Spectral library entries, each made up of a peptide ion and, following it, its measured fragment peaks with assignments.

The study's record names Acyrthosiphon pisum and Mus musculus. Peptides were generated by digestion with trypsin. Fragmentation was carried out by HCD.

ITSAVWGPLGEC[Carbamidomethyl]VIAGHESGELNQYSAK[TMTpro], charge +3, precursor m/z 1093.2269
[110.071, 69] [imm H]
[114.128, 30]
[120.081, 21]
[136.076, 46] [imm Y]
[138.055, 16]
[155.082, 8]
[159.076, 9]
[159.092, 43] [imm W]
[171.077, 9]
[171.113, 10]
[175.119, 25]
[178.053, 38]
[181.097, 14]
[183.149, 13]
[187.144, 11] [a_2]
[197.129, 15] [b_2-H2O]
[199.108, 11]
[204.087, 9]
[210.025, 27]
[215.139, 22] [b_2]
[228.134, 12]
[230.170, 35]
[233.129, 32]
[242.114, 24] [int(TSA-H2O)]
[258.145, 9] [int(SAV)]
[260.124, 18] [int(TSA)]
[261.124, 31]
[266.150, 11]
[268.166, 10] [int(GPL)]
[278.150, 16]
[284.161, 23] [b_3-H2O]
[286.155, 8]
[292.129, 11]
[297.156, 13]
[305.215, 31] [intact tag]
[330.145, 9]
[331.197, 10]
[348.257, 12]
[355.198, 32] [b_4-H2O]
[359.193, 34] [int(TSAV)]
[373.208, 17] [b_4]
[388.288, 16]
[389.182, 100]
[390.304, 12]
[397.209, 9] [int(PLGE)]
[418.299, 40]
[441.178, 10]
[444.282, 9] [a_5]
[448.263, 11]
[451.320, 79] [y_1]
[460.257, 9]
[472.278, 13] [b_5]
[473.770, 20]
[488.251, 24]
[517.367, 34]
[518.294, 19]
[522.358, 25] [y_2]
[557.273, 12]
[564.404, 15]
[574.389, 10]
[609.390, 50] [y_3]
[631.410, 27]
[665.452, 9]
[678.376, 12]
[694.352, 12]
[713.326, 8]
[715.378, 11] [b_7]
[762.505, 50]
[772.453, 33] [y_4]
[787.390, 9]
[787.894, 13]
[794.474, 41]
[877.527, 14]
[895.522, 27]
[900.512, 12] [y_5]
[920.503, 30]
[1014.562, 17] [y_6]
[1055.554, 28]
[1084.555, 8]
[1106.585, 9]
[1126.592, 36]
[1127.650, 11] [y_7]
[1177.076, 10] [y_19^2]
[1197.628, 44]
[1220.679, 9]
[1282.146, 12] [y_21^2]
[1282.648, 20] [y_21^2 M+1]
[1310.655, 15] [y_22^2]
[1311.157, 37] [y_22^2 M+1]
[1312.654, 24]
[1371.692, 14]
[1381.675, 25]
[1399.685, 53]
[1400.724, 18] [y_10]
[1404.197, 17]
[1470.767, 12]
[1480.745, 35]
[1498.756, 44]
[1529.783, 10] [y_11]
[1723.865, 12] [y_13]
Chance of being right: 99%

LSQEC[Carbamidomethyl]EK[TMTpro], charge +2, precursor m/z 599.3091
[110.071, 2]
[115.050, 1]
[116.016, 1]
[118.999, 1]
[120.081, 2]
[125.107, 2]
[147.077, 1]
[155.118, 6]
[167.081, 1]
[171.076, 1]
[173.128, 11] [a_2]
[174.153, 1]
[175.119, 2]
[178.053, 1]
[181.061, 9]
[183.113, 7] [b_2-H2O]
[188.103, 2] [int(SQ-CO)]
[195.076, 4]
[198.087, 4] [int(SQ-H2O)]
[199.071, 9]
[200.140, 3]
[201.123, 7] [b_2]
[210.025, 3]
[212.103, 4]
[213.087, 4]
[216.098, 28] [int(SQ)]
[226.082, 4]
[227.048, 1]
[230.114, 8] [int(QE-CO)]
[230.170, 10]
[240.098, 7] [int(QE-H2O)]
[241.082, 10]
[244.075, 4]
[258.109, 14] [int(QE)]
[262.086, 4] [int(EC[Carbamidomethyl]-CO)]
[272.070, 8] [int(EC[Carbamidomethyl]-H2O)]
[273.054, 2]
[281.680, 3]
[283.177, 2]
[290.081, 10] [int(EC[Carbamidomethyl])]
[292.093, 2]
[294.145, 2]
[300.119, 3]
[305.214, 9] [intact tag]
[307.185, 2]
[309.119, 2]
[310.104, 6]
[311.171, 13] [b_3-H2O]
[327.130, 4] [int(SQE-H2O)]
[328.114, 7]
[329.182, 5] [b_3]
[338.098, 2]
[345.141, 11] [int(SQE)]
[352.690, 3]
[355.107, 2]
[355.125, 3]
[361.695, 8]
[362.167, 2]
[370.700, 10]
[373.118, 2]
[383.102, 3]
[388.288, 12]
[400.129, 2] [int(QEC[Carbamidomethyl]-H2O)]
[401.113, 12]
[418.139, 2] [int(QEC[Carbamidomethyl])]
[423.188, 1]
[430.230, 2] [a_4]
[440.214, 2] [b_4-H2O]
[450.318, 1]
[451.320, 98] [y_1]
[458.225, 5] [b_4]
[472.727, 1]
[481.240, 4]
[488.145, 1]
[490.246, 26] [y_5-H2O^2]
[501.730, 1]
[505.172, 1] [int(SQEC[Carbamidomethyl])]
[507.237, 1]
[511.229, 1]
[525.249, 1]
[529.171, 1]
[534.254, 1] [y_6-NH3^2]
[562.352, 24] [y_2-H2O]
[579.360, 1]
[580.363, 75] [y_2]
[649.383, 2]
[722.382, 4] [y_3-H2O]
[723.366, 4] [y_3-NH3]
[739.390, 1]
[740.393, 100] [y_3]
[740.438, 2]
[823.363, 4]
[851.425, 19] [y_4-H2O]
[869.436, 58] [y_4]
[962.458, 2]
[980.468, 12] [y_5-NH3]
[997.494, 3] [y_5]
[1066.518, 2] [y_6-H2O]
[1084.528, 3] [y_6]
[1094.510, 1]
Chance of being right: 99%

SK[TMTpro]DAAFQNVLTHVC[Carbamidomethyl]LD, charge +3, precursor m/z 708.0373
[110.071, 37] [imm H]
[115.087, 4] [int(AA-CO)]
[120.081, 100] [imm F]
[136.076, 4]
[143.082, 3] [int(AA)]
[159.076, 9] [int(DA-CO)]
[165.102, 11]
[186.124, 4] [int(NV-CO)]
[187.071, 13] [int(DA)]
[191.118, 8] [int(AF-CO)]
[194.648, 12]
[209.140, 6] [int(HV-CO)]
[214.119, 4] [int(NV)]
[219.113, 5] [int(AF)]
[226.082, 3]
[230.170, 6]
[237.135, 9] [int(HV)]
[239.114, 11] [int(TH)]
[243.109, 6] [int(QN)]
[246.127, 10] [int(C[Carbamidomethyl]L-CO)]
[258.109, 7] [int(DAA)]
[260.106, 5] [int(VC[Carbamidomethyl])]
[260.675, 5] [b_2^2]
[274.122, 5] [int(C[Carbamidomethyl]L)]
[275.081, 5]
[276.134, 12] [int(FQ)]
[288.146, 4]
[305.215, 15] [intact tag]
[306.693, 13]
[318.188, 28] [b_3^2]
[331.196, 7]
[334.188, 3] [int(LTH-H2O)]
[338.183, 10] [int(THV)]
[339.709, 3]
[342.177, 3] [int(QNV)]
[349.238, 10]
[352.198, 12] [int(LTH)]
[353.707, 6] [b_4^2]
[363.235, 9]
[369.212, 6]
[380.220, 4] [b_5-H2O^2]
[388.288, 18]
[389.225, 5] [b_5^2]
[390.178, 4] [int(FQN)]
[404.730, 4]
[407.160, 5] [y_3]
[412.770, 4]
[413.271, 5]
[423.272, 4]
[441.280, 4]
[441.782, 5]
[442.274, 11]
[451.267, 9] [int(VLTH)]
[451.321, 6]
[461.305, 5]
[498.214, 4] [int(THVC[Carbamidomethyl])]
[502.332, 8] [b_2-H2O]
[505.802, 6]
[506.303, 10]
[520.290, 4]
[520.342, 20] [b_2]
[540.815, 5]
[547.299, 4]
[548.337, 8] [int(K[TMTpro]D)]
[550.335, 4]
[555.358, 6]
[565.310, 5]
[586.318, 5]
[611.298, 7]
[612.379, 14]
[619.376, 4] [int(K[TMTpro]DA)]
[633.343, 4] [b_9^2]
[635.369, 56] [b_3]
[643.287, 14] [y_5]
[643.338, 5]
[647.369, 12]
[664.378, 8]
[676.341, 5]
[678.411, 5] [a_4]
[690.413, 4] [int(K[TMTpro]DAA)]
[697.469, 5]
[706.406, 31] [b_4]
[718.406, 6]
[725.464, 15]
[744.335, 10] [y_6]
[749.449, 14] [a_5]
[759.434, 4] [b_5-H2O]
[775.410, 4]
[777.443, 61] [b_5]
[824.407, 4]
[824.531, 7]
[825.535, 8]
[857.419, 10] [y_7]
[896.518, 5] [a_6]
[924.513, 13] [b_6]
[939.501, 3]
[956.487, 4] [y_8]
[1011.605, 4]
[1070.531, 7] [y_9]
[1181.567, 5] [y_10-NH3]
Chance of being right: 99%

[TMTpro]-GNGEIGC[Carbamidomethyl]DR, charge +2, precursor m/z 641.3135
[110.071, 12]
[112.087, 4] [imm R-NH3]
[113.071, 2]
[115.021, 2]
[115.087, 3]
[116.071, 2]
[118.998, 3]
[120.081, 2]
[123.989, 2]
[124.945, 2]
[125.056, 4]
[125.168, 3]
[125.279, 2]
[136.076, 4]
[158.092, 4] [y_1-NH3]
[160.043, 5]
[161.092, 2]
[175.119, 34] [y_1]
[176.020, 3]
[178.053, 23]
[192.015, 2]
[194.648, 2]
[210.025, 24]
[215.139, 2]
[218.059, 2]
[230.170, 8]
[232.141, 4]
[235.046, 4]
[267.109, 4]
[273.119, 5] [y_2-NH3]
[278.052, 3]
[290.146, 2] [y_2]
[305.214, 5] [intact tag]
[362.236, 3] [b_1]
[378.140, 3]
[388.288, 3]
[396.152, 5]
[433.150, 2] [y_3-NH3]
[476.280, 2] [b_2]
[490.172, 5] [y_4-NH3]
[495.220, 2]
[500.728, 2]
[507.198, 4] [y_4]
[533.300, 3] [b_3]
[536.968, 3]
[564.247, 2]
[564.750, 4]
[565.250, 6]
[577.349, 3]
[595.808, 2]
[601.967, 2]
[603.253, 2] [y_5-NH3]
[613.343, 2]
[619.303, 2]
[620.280, 16] [y_5]
[623.316, 2]
[627.362, 3]
[631.390, 4]
[632.307, 2] [p-H2O^2]
[632.799, 3] [p-NH3^2]
[634.349, 3] [a_4]
[662.343, 21] [b_4]
[730.456, 3]
[747.434, 2] [a_5]
[775.427, 8] [b_5]
[806.346, 4] [y_7]
[811.375, 3]
[815.875, 2]
[816.378, 2]
[823.886, 2]
[824.391, 3]
[824.886, 6]
[832.449, 5] [b_6]
[860.881, 2]
[882.909, 3]
[903.362, 4] [y_8-NH3]
[920.388, 3] [y_8]
[950.383, 2]
[951.382, 4]
[969.395, 2]
[977.411, 3]
[992.480, 2] [b_7]
[1034.428, 2]
[1035.490, 2]
[1052.455, 12]
[1065.462, 2]
[1090.454, 2]
[1091.450, 2]
[1103.455, 3]
[1106.482, 2]
[1107.472, 17]
[1120.482, 17]
[1123.488, 2]
[1124.496, 55]
[1125.495, 100]
[1148.477, 2]
[1152.489, 4]
[1153.491, 7]
[1155.499, 3]
[1227.494, 2]
Chance of being right: 99%

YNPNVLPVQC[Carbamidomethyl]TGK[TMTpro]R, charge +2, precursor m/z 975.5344
[136.076, 12] [imm Y]
[138.857, 3]
[138.969, 4]
[151.534, 1]
[167.082, 2]
[175.119, 3] [y_1]
[184.108, 5]
[212.103, 36]
[229.130, 2]
[230.170, 3]
[233.092, 5]
[250.119, 2] [a_2]
[261.087, 3] [b_2-NH3]
[264.098, 1]
[266.150, 2]
[278.114, 12] [b_2]
[283.177, 6]
[311.172, 34] [int(PNV)]
[326.146, 2] [int(NPN)]
[332.161, 2]
[337.114, 1]
[379.234, 1]
[396.261, 3]
[408.188, 2]
[424.256, 5] [int(PNVL)]
[425.215, 3] [int(NPNV)]
[436.183, 1]
[472.183, 4] [b_4-NH3]
[489.210, 5] [b_4]
[526.230, 1]
[538.299, 1]
[543.256, 3]
[560.283, 3] [a_5]
[571.251, 5] [b_5-NH3]
[588.278, 8] [b_5]
[625.354, 9] [y_8^2]
[625.856, 13] [y_8^2 M+1]
[656.340, 1]
[664.443, 2] [y_3]
[681.896, 3] [y_9^2]
[682.398, 7]
[684.335, 2] [b_6-NH3]
[701.362, 2] [b_6]
[731.932, 2]
[765.490, 2] [y_4]
[788.953, 2]
[794.437, 1]
[828.469, 1] [y_12-NH3^2]
[828.967, 4]
[836.978, 9] [y_12^2]
[837.479, 41]
[885.988, 1]
[894.501, 4]
[899.986, 3]
[908.495, 1] [y_5-NH3]
[925.522, 4] [y_5]
[967.520, 5]
[1036.555, 2] [y_6-NH3]
[1053.580, 5] [y_6]
[1075.590, 2]
[1076.594, 2]
[1077.558, 1]
[1093.598, 2]
[1094.591, 3]
[1152.648, 3] [y_7]
[1153.651, 4] [y_7 M+1]
[1158.692, 1]
[1159.695, 1]
[1189.671, 2]
[1206.677, 2]
[1207.675, 2]
[1231.689, 1] [y_8-H2O]
[1232.678, 9] [y_8-NH3]
[1233.678, 10] [y_8-NH3 M+1]
[1249.701, 69] [y_8]
[1250.703, 100] [y_8 M+1]
[1345.765, 3] [y_9-NH3]
[1346.762, 3] [y_9-NH3 M+1]
[1362.786, 18] [y_9]
[1363.788, 34]
[1372.768, 1]
[1373.773, 3]
[1461.855, 3] [y_10]
[1462.857, 9]
[1472.841, 1]
[1500.812, 2]
[1501.808, 2]
[1516.830, 2]
[1517.833, 7]
[1518.833, 11]
[1575.896, 2] [y_11]
[1576.899, 5]
[1587.867, 2]
[1672.952, 2] [y_12]
[1673.953, 9]
[1721.895, 2]
[1777.914, 2]
[1778.914, 3]
[1794.939, 6]
[1795.940, 11]
Chance of being right: 99%

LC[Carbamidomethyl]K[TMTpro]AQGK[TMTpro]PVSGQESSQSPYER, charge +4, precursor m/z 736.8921
[110.071, 23]
[112.087, 8] [imm R-NH3]
[118.998, 20]
[120.081, 9]
[136.076, 17] [imm Y]
[144.048, 7]
[157.109, 6] [y_1-H2O]
[157.134, 8]
[158.093, 8] [y_1-NH3]
[160.043, 17]
[167.020, 6]
[169.134, 21]
[175.119, 65] [y_1]
[176.020, 16]
[178.053, 98]
[183.113, 14]
[194.031, 7]
[197.129, 9]
[206.030, 8]
[210.025, 100]
[212.021, 9]
[216.098, 8]
[226.021, 7]
[230.114, 26]
[230.171, 14]
[246.128, 8] [a_2]
[274.122, 21] [b_2]
[284.161, 7] [int(PVS)]
[297.174, 10]
[299.103, 6]
[305.215, 43] [intact tag]
[308.211, 19]
[314.960, 13]
[332.971, 6]
[334.156, 8]
[344.172, 15]
[348.256, 13]
[353.716, 19] [b_3^2]
[377.183, 17]
[388.288, 75]
[391.013, 10]
[405.315, 9]
[407.127, 7]
[420.579, 8]
[432.957, 7]
[451.320, 46]
[461.305, 8]
[486.122, 29]
[490.331, 32]
[491.240, 21]
[502.332, 12]
[521.374, 7]
[526.154, 36]
[530.993, 8] [b_9^3]
[547.252, 8] [y_4-NH3]
[550.389, 25]
[555.302, 19]
[561.367, 24]
[564.278, 30] [y_4]
[593.340, 12]
[601.365, 8]
[618.391, 14] [int(QGK[TMTpro])]
[621.426, 12]
[630.365, 18]
[632.408, 8] [int(K[TMTpro]AQ)]
[641.385, 11]
[651.309, 38] [y_5]
[664.379, 10] [int(C[Carbamidomethyl]K[TMTpro]A)]
[665.797, 13]
[683.812, 9]
[683.928, 12]
[686.453, 9] [int(GK[TMTpro]PV)]
[689.424, 18] [int(K[TMTpro]AQG)]
[693.346, 39]
[697.925, 68] [b_7^2]
[706.425, 10] [b_3]
[709.413, 6]
[719.147, 12]
[720.348, 16]
[777.463, 13] [b_4]
[779.368, 14] [y_6]
[792.435, 6] [int(C[Carbamidomethyl]K[TMTpro]AQ)]
[795.986, 11] [b_9^2]
[864.511, 11]
[866.400, 33] [y_7]
[891.149, 7] [y_19^3]
[938.546, 8]
[953.432, 46] [y_8]
[979.569, 8]
[1012.514, 7]
[1020.520, 18] [y_16^2]
[1082.478, 31] [y_9]
[1099.495, 9]
[1250.527, 6] [y_11-NH3]
[1267.553, 14] [y_11]
[1337.569, 9] [y_12-NH3]
[1354.589, 28] [y_12]
[1532.703, 9] [y_14-H2O]
[1550.709, 37] [y_14]
[1883.923, 6]
Chance of being right: 99%